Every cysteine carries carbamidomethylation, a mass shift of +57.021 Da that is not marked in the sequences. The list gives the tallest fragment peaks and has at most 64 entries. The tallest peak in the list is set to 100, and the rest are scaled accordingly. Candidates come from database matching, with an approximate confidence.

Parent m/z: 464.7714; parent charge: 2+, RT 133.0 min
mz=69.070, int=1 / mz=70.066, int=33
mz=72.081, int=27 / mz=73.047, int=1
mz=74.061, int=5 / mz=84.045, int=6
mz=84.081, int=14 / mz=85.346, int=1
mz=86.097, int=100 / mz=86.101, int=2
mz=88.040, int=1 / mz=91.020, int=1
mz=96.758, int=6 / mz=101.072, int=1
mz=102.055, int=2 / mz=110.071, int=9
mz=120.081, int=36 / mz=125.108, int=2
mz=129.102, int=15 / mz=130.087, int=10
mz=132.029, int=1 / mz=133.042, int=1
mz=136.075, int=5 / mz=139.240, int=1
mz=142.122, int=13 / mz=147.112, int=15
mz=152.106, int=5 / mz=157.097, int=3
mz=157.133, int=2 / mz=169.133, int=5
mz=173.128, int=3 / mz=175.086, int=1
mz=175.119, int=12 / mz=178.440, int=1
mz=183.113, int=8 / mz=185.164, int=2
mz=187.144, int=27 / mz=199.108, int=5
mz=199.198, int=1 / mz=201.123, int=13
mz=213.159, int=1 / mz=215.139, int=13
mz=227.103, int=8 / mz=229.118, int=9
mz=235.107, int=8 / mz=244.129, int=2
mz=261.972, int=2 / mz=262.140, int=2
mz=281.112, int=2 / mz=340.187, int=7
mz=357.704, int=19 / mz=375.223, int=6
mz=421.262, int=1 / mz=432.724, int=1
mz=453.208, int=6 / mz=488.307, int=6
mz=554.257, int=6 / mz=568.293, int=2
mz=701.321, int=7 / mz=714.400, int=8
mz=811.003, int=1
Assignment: LTPEILDK (confidence 99%)
Chemical formula: C42H73N9O14
Calculated mass: 927.5277 Da
Precursor error: +0.6 ppm
Explained intensity: 64%
Bond coverage: 5 of 7
Source protein: Aminotransferase class I/classII large domain-containing protein (TRIADDRAFT_60600, B3S8N3)
Order not shown by the fragments: L1-T2, P3-E4
Annotation:
ion	m/z
L/I immonium	86.097
P immonium	70.066
a2	187.144
y6^2	357.704
y1	147.112
y1-H2O	129.102
K-NH3 immonium	84.081
b2	215.139
int LD-CO	201.123
y1-NH3	130.087
int LD	229.118
int PE	227.103
y6	714.400
int PEI	340.187
y4	488.307
E-H2O immonium	84.045
y3	375.223
int TP	199.108
T immonium	74.061
int PEILD	568.293
E immonium	102.055
y2	262.140
y2-H2O	244.129
D immonium	88.040

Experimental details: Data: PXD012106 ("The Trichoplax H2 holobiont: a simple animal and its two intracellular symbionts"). The sample was taken from Trichoplax sp. H2. Sample conditions: material: whole animals. Digestion was done with trypsin. These are HCD spectra acquired on Q Exactive.